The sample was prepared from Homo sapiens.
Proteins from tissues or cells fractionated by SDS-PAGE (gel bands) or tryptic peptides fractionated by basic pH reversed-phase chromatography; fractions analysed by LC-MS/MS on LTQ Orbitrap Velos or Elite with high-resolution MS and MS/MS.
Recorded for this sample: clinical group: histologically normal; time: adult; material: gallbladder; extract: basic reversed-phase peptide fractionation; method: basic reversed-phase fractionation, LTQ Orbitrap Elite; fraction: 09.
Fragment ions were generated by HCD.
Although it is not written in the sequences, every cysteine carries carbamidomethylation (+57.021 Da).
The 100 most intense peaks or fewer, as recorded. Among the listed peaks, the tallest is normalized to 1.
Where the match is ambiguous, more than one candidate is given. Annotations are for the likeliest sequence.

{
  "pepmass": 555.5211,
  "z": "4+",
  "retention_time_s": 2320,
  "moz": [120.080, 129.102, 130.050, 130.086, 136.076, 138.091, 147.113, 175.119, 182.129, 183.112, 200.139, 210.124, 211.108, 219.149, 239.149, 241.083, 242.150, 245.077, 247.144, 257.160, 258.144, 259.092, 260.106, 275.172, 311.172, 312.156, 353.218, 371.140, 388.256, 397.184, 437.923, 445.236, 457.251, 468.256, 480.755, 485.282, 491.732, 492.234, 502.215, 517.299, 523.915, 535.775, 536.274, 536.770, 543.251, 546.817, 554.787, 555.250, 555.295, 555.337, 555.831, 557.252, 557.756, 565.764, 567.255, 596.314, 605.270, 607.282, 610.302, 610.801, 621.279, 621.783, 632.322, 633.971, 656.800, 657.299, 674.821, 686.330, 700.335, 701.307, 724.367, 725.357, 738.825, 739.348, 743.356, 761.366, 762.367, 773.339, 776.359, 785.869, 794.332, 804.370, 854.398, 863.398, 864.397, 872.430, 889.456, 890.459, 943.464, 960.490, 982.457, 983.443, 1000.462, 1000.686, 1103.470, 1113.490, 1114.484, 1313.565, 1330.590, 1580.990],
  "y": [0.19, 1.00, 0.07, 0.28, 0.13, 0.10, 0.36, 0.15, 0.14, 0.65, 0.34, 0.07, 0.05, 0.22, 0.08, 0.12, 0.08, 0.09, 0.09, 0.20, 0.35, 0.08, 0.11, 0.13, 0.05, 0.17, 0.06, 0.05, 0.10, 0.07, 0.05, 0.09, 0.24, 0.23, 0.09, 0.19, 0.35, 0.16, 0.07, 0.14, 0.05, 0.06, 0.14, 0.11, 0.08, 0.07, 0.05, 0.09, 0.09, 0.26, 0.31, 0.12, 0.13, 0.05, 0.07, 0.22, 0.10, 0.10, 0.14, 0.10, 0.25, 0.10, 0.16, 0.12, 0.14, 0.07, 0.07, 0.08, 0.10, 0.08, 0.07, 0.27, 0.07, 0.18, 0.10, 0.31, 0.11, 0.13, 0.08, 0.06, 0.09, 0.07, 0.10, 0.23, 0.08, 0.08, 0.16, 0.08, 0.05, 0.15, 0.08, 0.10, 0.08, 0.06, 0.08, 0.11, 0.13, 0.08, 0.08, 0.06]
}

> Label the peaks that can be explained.
129.102 y1-H2O | 130.086 y1-NH3 | 138.091 y2++ | 147.113 y1 | 200.139 a2 | 210.124 b2-H2O | 211.108 b2-NH3 | 241.083 int. EE-H2O | 242.150 int. LQ | 245.077 int. ED | 257.160 y2-H2O | 258.144 y2-NH3 | 259.092 int. EE | 260.106 int. MQ | 275.172 y2 | 311.172 b3-H2O | 312.156 b3-NH3 | 388.256 y3 | 445.236 y7++ | 468.256 b4-NH3 | 480.755 y8++ | 485.282 b4 | 491.732 b8-H2O++ | 492.234 b8-H2O++ M+1 | 502.215 int. KEDE | 517.299 y4 | 535.775 y9-H2O++ | 536.274 y9-NH3++ | 543.251 int. RQEE | 557.252 b9-H2O++ | 557.756 b9-NH3++ | 596.314 b5-NH3 | 610.302 y10++ | 610.801 y10++ M+1 | 621.279 b10-H2O++ | 621.783 b10-H2O++ M+1 | 632.322 y5 | 656.800 b11-H2O++ | 657.299 b11-H2O++ M+1 | 674.821 y11++ | 724.367 b6-H2O | 725.357 b6-NH3 | 739.348 y12++ | 743.356 y6-H2O | 761.366 y6 | 762.367 y6 M+1 | 785.869 b13-NH3++ | 854.398 b7-NH3 | 872.430 y7-NH3 | 889.456 y7 | 890.459 y7 M+1 | 943.464 y8-NH3 | 960.490 y8 | 982.457 b8-H2O | 983.443 b8-NH3 | 1000.462 b8 | 1113.490 b9-H2O | 1114.484 b9-NH3 | 1313.565 b11-NH3 | 1330.590 b11

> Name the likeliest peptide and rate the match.
QVTRQEEEMQAKEDELQK - 0.99

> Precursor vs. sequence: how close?
The m/z should be 555.5207 in theory, so the error is +0.8 ppm.

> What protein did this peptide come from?
Myosin-11 (MYH11, P35749), residues 846 to 863.